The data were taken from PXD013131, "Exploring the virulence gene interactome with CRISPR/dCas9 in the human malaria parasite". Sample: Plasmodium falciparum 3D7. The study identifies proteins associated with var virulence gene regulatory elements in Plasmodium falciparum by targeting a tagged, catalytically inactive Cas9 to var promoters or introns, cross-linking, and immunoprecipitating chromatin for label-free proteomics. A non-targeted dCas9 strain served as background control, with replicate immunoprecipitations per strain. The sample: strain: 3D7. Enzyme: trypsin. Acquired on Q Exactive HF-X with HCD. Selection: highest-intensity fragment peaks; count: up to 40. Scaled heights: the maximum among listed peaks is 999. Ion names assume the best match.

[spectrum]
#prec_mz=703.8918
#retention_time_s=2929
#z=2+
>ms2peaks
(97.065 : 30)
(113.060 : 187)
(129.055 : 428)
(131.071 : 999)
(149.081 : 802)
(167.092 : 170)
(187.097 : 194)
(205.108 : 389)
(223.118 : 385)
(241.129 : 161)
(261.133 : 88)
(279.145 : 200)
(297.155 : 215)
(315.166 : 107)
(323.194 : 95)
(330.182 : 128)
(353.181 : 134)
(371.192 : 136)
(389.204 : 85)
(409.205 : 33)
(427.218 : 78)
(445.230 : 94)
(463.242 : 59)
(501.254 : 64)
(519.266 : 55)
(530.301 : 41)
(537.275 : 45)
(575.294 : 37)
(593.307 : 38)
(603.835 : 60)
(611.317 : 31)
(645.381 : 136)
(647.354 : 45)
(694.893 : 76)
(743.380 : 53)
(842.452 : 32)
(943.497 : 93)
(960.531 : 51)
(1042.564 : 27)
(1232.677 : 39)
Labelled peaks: 645.381 -> y5 | 960.531 -> y8 | 530.301 -> y9 2+ | 603.835 -> y10 2+ | 647.354 -> y11 2+ | 1232.677 -> b11 | 743.380 -> y6-NH3 | 842.452 -> y7-NH3 | 943.497 -> y8-NH3 | 1042.564 -> y9-NH3 | 330.182 -> b3-H2O | 694.893 -> parent-H2O 2+
Peptide matches:
- LSFVTVDSNLRR (prob. 90%)
Modifications: none
Theoretical neutral mass: 1405.7678 Da
Error: +0.9 ppm
Matched intensity: 13%
Source protein: Alpha-2-macroglobulin (A2M, Q7SIH1)
Protein positions: 350-361
Measured neutral mass: 1405.769 Da
Order taken from the database: T5-D7, S8-R11